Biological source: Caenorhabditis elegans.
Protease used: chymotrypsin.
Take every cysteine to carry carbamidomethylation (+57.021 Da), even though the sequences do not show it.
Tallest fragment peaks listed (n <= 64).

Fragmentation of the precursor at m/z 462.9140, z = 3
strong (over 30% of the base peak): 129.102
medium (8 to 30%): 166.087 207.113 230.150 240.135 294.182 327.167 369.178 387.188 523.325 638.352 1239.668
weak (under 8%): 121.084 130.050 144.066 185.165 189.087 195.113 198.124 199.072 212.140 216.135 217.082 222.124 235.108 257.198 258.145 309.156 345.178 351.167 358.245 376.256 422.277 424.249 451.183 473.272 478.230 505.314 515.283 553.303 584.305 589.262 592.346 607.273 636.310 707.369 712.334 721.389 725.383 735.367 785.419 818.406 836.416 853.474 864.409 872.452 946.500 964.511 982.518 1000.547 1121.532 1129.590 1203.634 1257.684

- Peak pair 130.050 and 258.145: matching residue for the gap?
  The distance between the peaks is 128.095, which fits the residue mass of lysine (K), 128.095.

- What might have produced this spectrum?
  {"[Acetyl]-SKEKSFDTKKF": "99%"}

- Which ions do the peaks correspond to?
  [(166.087, "y1"), (294.182, "y2"), (422.277, "y3"), (523.325, "y4"), (638.352, "y5"), (785.419, "y6"), (872.452, "y7"), (1000.547, "y8"), (1129.590, "y9"), (1257.684, "y10"), (130.050, "b1"), (258.145, "b2"), (387.188, "b3"), (515.283, "b4"), (864.409, "b7"), (505.314, "y4-H2O"), (1239.668, "y10-H2O"), (240.135, "b2-H2O"), (369.178, "b3-H2O"), (584.305, "b5-H2O"), (1203.634, "b10-H2O"), (230.150, "a2"), (836.416, "a7"), (189.087, "DT-CO internal"), (198.124, "KS-H2O internal"), (199.072, "DT-H2O internal"), (207.113, "SF-CO internal"), (216.135, "KS internal"), (217.082, "DT internal"), (235.108, "SF internal"), (257.198, "KK internal"), (327.167, "EKS-H2O internal"), (345.178, "EKS internal"), (358.245, "TKK internal"), (451.183, "SFDT internal"), (473.272, "KEKS internal"), (478.230, "KSFD internal")]

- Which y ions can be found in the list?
  y1, y2, y3, y4, y5, y6, y7, y8, y9 and y10.

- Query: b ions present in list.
  b1, b2, b3, b4 and b7.

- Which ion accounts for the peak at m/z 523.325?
  The ion y4 accounts for m/z 523.325: the last 4 residues (TKKF), charge 1+.

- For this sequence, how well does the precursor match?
  Theory gives m/z 462.9136; the error is then +0.8 ppm.